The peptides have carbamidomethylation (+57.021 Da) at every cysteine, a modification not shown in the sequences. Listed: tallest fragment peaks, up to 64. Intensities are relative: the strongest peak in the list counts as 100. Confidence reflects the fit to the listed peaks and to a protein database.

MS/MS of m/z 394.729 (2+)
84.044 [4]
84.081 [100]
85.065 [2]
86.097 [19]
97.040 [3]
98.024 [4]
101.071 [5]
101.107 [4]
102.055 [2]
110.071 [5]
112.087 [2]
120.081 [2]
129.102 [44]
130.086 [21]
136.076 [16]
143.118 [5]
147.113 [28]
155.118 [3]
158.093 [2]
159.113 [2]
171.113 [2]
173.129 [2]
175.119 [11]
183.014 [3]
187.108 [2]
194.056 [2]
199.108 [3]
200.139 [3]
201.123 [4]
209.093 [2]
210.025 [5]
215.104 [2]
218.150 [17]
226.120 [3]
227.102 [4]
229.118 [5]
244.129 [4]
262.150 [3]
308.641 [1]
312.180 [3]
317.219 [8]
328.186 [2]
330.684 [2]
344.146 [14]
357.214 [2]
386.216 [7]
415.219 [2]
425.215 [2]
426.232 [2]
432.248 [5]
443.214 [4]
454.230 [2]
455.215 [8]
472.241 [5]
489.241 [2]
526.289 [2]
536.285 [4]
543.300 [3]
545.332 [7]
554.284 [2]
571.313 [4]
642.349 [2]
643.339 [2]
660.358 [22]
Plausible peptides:
- KDIDVAK, almost certain
Modified residues: none; Molecular formula: C34H61N9O12; Calculated mass: 787.4440 Da; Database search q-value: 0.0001; Neutral mass: 787.443 Da
Fragment ions:
147.11	y1
218.15	y2
317.22	y3
432.25	y4
545.33	y5
660.36	y6
330.68	y6^2+
244.13	b2
357.21	b3
472.24	b4
571.31	b5
642.35	b6
129.10	y1-H2O
130.09	y1-NH3
200.14	y2-H2O
201.12	y2-NH3
415.22	y4-NH3
643.34	y6-NH3
226.12	b2-H2O
227.10	b2-NH3
454.23	b4-H2O
455.22	b4-NH3
554.28	b5-NH3
101.11	a1
386.22	prec-NH3^2+
328.19	internal IDV
344.15	internal DID
443.21	internal DIDV
84.08	imm. K-NH3
86.10	imm. L/I

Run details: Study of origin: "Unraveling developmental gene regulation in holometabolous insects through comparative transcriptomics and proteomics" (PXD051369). The specimen is from Bombyx mori. The sample: material: whole animal; time: egg, freshly laid (white); stage: egg. Proteins were cut into peptides with trypsin. Instrument used: Orbitrap Exploris 480. Fragmentation used: HCD.